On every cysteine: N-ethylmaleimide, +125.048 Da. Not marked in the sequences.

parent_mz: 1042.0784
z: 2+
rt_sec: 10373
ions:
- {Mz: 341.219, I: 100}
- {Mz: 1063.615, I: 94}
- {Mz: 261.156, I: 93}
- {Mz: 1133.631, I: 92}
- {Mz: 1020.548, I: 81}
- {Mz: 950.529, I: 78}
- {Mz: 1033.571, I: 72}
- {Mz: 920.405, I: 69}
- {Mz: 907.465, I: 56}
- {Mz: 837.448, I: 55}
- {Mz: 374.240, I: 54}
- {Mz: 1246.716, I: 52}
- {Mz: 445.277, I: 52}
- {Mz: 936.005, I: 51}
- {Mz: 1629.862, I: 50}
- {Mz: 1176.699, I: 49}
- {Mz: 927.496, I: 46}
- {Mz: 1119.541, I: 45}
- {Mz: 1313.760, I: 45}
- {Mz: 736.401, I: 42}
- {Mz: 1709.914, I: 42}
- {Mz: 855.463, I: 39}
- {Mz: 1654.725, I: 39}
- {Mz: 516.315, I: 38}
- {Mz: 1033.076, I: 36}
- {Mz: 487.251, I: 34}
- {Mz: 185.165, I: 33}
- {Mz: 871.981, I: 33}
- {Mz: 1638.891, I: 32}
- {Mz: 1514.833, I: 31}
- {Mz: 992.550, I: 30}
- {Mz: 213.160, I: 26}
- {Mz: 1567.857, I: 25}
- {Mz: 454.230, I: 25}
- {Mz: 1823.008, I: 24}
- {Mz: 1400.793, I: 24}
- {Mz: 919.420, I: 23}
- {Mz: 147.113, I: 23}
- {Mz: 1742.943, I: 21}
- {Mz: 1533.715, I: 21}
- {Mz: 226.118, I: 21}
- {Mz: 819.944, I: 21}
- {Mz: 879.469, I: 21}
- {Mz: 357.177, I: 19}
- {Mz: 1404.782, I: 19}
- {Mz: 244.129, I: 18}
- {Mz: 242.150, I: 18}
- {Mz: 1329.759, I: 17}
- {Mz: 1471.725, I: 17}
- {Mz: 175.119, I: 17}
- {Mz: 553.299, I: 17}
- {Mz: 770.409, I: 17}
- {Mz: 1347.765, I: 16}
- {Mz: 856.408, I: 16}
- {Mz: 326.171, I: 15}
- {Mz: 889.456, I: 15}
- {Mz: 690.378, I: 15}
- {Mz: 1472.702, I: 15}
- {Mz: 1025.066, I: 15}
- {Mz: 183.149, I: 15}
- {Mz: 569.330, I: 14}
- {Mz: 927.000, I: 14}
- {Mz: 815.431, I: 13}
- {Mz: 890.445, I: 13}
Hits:
#1 VIQIDNSHIILTGYAALNK	99%
Chemical formula: C94H155N25O28 | Calculated monoisotopic mass: 2082.1473 Da | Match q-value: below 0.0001 | From protein: Acetyl-CoA carboxylase, isoform A (Acc, A1Z784) | Protein positions: 1969-1987 | Observed mass: 2082.142 Da
Fragment ions: 147.113 y1, 261.156 y2, 374.240 y3, 445.277 y4, 516.315 y5, 736.401 y7, 837.448 y8, 950.529 y9, 1063.615 y10, 1176.699 y11, 1313.760 y12, 1400.793 y13, 1514.833 y14, 1629.862 y15, 815.431 y15(2+), 1742.943 y16, 871.981 y16(2+), 936.005 y17(2+), 992.550 y18(2+), 213.160 b2, 341.219 b3, 569.330 b5, 770.409 b7, 907.465 b8, 1020.548 b9, 1133.631 b10, 1246.716 b11, 1347.765 b12, 1404.782 b13, 1567.857 b14, 1638.891 b15, 819.944 b15(2+), 1709.914 b16, 855.463 b16(2+), 1823.008 b17, 244.129 y2-NH3, 927.000 y17-H2O(2+), 927.496 y17-NH3(2+), 889.456 b8-H2O, 890.445 b8-NH3, 1329.759 b12-H2O, 185.165 a2, 879.469 a8, 1033.076 parent-H2O(2+), 1033.571 parent-NH3(2+), 242.150 internal-IQ, 357.177 internal-QID

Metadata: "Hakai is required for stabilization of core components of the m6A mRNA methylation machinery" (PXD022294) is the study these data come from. This one is from Drosophila melanogaster. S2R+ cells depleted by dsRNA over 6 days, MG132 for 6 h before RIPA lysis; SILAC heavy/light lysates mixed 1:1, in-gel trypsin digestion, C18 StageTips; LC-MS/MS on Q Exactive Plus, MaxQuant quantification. Experimental condition: strain: S2R+; material: cells; genotype: control knockdown (lacZ dsRNA). Protease for the digest: trypsin. Acquired on Q Exactive Plus with HCD.